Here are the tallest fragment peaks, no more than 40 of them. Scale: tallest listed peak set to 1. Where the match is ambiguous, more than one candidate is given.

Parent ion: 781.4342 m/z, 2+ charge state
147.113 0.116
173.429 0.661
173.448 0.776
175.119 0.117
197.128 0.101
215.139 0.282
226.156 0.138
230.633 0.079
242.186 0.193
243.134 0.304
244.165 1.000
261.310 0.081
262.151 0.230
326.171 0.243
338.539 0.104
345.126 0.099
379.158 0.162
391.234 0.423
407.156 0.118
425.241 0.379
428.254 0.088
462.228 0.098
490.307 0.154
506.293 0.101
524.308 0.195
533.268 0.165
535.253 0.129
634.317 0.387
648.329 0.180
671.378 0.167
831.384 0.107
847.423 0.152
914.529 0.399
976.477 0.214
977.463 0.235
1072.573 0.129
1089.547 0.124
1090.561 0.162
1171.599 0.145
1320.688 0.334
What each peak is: 147.113 -> y1 +K, 244.165 -> y2 +P, 391.234 -> y3 +F, 490.307 -> y4 +V, 914.529 -> y8, 1320.688 -> y12, 242.186 -> b2 +LK, 428.254 -> b4 +GE, 648.329 -> b6 +GY, 1072.573 -> b10, 226.156 -> y2-H2O, 326.171 -> int. PVE, 407.156 -> int. GEGY, 425.241 -> int. PVEV, 524.308 -> int. PVEVV, 671.378 -> int. PVEVVF
Possible identities:
#1 LKGEGYPVEVVFPK: firm
Chemical formula: C75H116N16O20
Monoisotopic mass: 1560.8552 Da
Precursor mass error: -0.9 ppm
Share of listed intensity explained: 46%
Backbone bonds with an ion: 7 of 13
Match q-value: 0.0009
From protein: ABC-type transport system, iron-family extracellular solute-binding protein (CD630_35250, Q181C3)
Location: 246-259
Organism: Clostridioides difficile
Measured neutral mass: 1560.854 Da
Residues whose order the peaks leave open: L1-K2, G3-E4, G5-Y6, P7-V10

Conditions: The sample comes from Clostridioides difficile 630. Experimental condition: strain: 630; material: cell lysate; extract: RNA-bait pull-down eluate (streptavidin beads). Peptides were produced with trypsin as the protease. Spectra were recorded on Orbitrap Fusion using HCD fragmentation.